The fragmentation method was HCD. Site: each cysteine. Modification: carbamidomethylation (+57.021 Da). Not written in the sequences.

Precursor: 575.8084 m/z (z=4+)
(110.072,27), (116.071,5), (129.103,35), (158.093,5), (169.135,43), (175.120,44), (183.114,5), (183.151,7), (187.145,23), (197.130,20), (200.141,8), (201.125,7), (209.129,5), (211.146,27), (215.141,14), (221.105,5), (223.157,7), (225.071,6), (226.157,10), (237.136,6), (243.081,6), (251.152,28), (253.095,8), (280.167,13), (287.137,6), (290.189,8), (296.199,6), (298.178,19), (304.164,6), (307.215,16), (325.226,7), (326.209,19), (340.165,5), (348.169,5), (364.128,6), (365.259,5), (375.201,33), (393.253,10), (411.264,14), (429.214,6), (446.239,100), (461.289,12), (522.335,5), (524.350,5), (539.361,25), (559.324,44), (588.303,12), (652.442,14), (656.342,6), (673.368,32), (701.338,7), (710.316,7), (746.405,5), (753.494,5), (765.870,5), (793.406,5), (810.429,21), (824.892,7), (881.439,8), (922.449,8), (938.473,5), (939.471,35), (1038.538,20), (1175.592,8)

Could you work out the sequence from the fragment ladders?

Since the precursor at m/z 575.8084 has charge 4+, its neutral mass is 2299.204 Da.

Reading from the C-terminal end, the y series starts at water plus a proton (19.018):
y1 175.120: +156.102 = R
y2 304.164: +129.044 = E
y3 375.201: +71.037 = A
y4 446.239: +71.038 = A
y5 559.324: +113.085 = L/I
y6 673.368: +114.044 = N
y7 810.429: +137.061 = H
y8 939.471: +129.042 = E
y9 1038.538: +99.067 = V
y10 1175.592: +137.054 = H
Final y -> MH+: 1124.62 = a gap of unknown composition

For the b series, read from the N-terminus and start from a proton (1.007):
b2 226.157: +225.150 = a gap (could be K + P, in either order)
b3 325.226: +99.069 = V
b5 539.361: +214.135 = a gap (could be L/I + T, in either order)
b6 652.442: +113.081 = L/I
b7 753.494: +101.052 = T

b 753.494 plus y 1175.592 differs from the neutral mass plus two protons by 372.13 = a gap of unknown composition

These singly charged ions give only part of the sequence: <gap 225.150>V<gap 214.135>LT<gap 372.13>HVEHNLAAER. Mass does not tell L from I, so L stands for either.

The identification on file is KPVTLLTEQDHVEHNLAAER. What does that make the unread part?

KP weighs 225.148, for the gap of 225.150.
TL weighs 214.132, for the gap of 214.135.
EQD weighs 372.128, for the gap of 372.13.
Whole peptide: calculated 2299.192 Da, measured 2299.204.

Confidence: 99%
Marked peaks:
175.120  y1+
304.164  y2+
375.201  y3+
446.239  y4+
559.324  y5+
280.167  y5++
673.368  y6+
810.429  y7+
939.471  y8+
1038.538  y9+
1175.592  y10+
588.303  y10++
824.892  y14++
881.439  y15++
226.157  b2+
325.226  b3+
539.361  b5+
652.442  b6+
753.494  b7+
158.093  y1-NH3+
287.137  y2-NH3+
429.214  y4-NH3+
656.342  y6-NH3+
793.406  y7-NH3+
922.449  y8-NH3+
701.338  y12-NH3++
209.129  b2-NH3+
307.215  b3-H2O+
522.335  b5-NH3+
169.135  int. PV-CO
183.114  int. VT-H2O
187.145  int. TL-CO
197.130  int. PV
201.125  int. VT
215.141  int. TL
237.136  int. HV
253.095  int. DH
298.178  int. PVT
411.264  int. PVTL
524.350  int. PVTLL
110.072  immonium H